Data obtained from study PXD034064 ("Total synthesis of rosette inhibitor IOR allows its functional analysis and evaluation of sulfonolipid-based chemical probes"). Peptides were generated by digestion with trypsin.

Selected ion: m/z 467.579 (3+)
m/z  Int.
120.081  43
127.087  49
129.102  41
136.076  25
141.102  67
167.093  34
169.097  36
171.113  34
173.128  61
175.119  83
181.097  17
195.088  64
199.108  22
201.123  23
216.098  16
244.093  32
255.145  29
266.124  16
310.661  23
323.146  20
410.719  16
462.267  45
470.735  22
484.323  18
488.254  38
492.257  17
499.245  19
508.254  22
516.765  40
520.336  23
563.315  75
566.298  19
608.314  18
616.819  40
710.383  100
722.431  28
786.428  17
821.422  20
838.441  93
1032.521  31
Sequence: APTVGHQFTSSLR (almost certain)
Modifications: none; Elemental formula: C61H97N19O19; Calculated mass: 1399.7208 Da; Matched intensity: 76%; Backbone bonds with an ion: 9 of 12; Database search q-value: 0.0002; Protein: Myosin (PTSG_03041, F2U432); Organism: Salpingoeca rosetta; Observed mass: 1399.715 Da; Residues whose order the peaks leave open: A1-P2, S10-L12
Interpreted peaks: 120.081 [imm. F], 141.102 [a2+], 167.093 [int. GH-CO], 169.097 [b2+], 171.113 [int. PT-CO], 173.128 [int. TV-CO], 175.119 [y1+], 181.097 [int. PT-H2O], 195.088 [int. GH], 199.108 [int. PT], 201.123 [int. TV], 266.124 [int. HQ], 323.146 [int. GHQ], 410.719 [y7-H2O++], 462.267 [y4+], 488.254 [y8++], 492.257 [int. PTVGH], 508.254 [y9-NH3++], 516.765 [y9++], 563.315 [y5+], 566.298 [y10++], 608.314 [y11-NH3++], 616.819 [y11++], 710.383 [y6+], 821.422 [y7-NH3+], 838.441 [y7+], 1032.521 [y9+]